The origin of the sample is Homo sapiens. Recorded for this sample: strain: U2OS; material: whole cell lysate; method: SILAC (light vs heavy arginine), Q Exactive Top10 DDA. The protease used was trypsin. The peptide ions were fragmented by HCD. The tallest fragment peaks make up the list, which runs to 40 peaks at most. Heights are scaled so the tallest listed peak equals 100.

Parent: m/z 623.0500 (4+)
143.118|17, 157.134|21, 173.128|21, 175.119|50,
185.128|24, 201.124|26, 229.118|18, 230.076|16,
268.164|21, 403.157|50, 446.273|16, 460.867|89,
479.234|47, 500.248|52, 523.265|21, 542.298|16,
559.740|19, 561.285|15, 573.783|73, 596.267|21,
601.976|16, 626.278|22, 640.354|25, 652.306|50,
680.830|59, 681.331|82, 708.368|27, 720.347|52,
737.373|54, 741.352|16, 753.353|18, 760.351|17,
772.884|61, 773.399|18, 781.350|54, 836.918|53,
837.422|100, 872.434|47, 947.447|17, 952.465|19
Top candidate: ALQSGQC(cam)AGAALDVFTEEPPRDR isolated at M+1
ID confidence: tentative
Not ruled out: ALQ(deam)SGQC(cam)AGAALDVFTEEPPRDR (speculative); ALQSGQ(deam)C(cam)AGAALDVFTEEPPRDR (speculative)
Species: Homo sapiens
Precursor neutral mass: 2488.171 Da (M+1 peak)
Peak identities (top candidate):
| m/z | ion |
|---|---|
| 175.119 | y1 |
| 640.354 | y5 |
| 500.248 | y8^2 |
| 573.783 | y9^2 |
| 680.830 | y11^2 |
| 737.373 | y12^2 |
| 772.884 | y13^2 |
| 836.918 | y15^2 |
| 872.434 | y16^2 |
| 952.465 | y17^2 |
| 185.128 | b2 |
| 157.134 | a2 |
| 681.331 | y11^2+i |
| 837.422 | y15^2+i |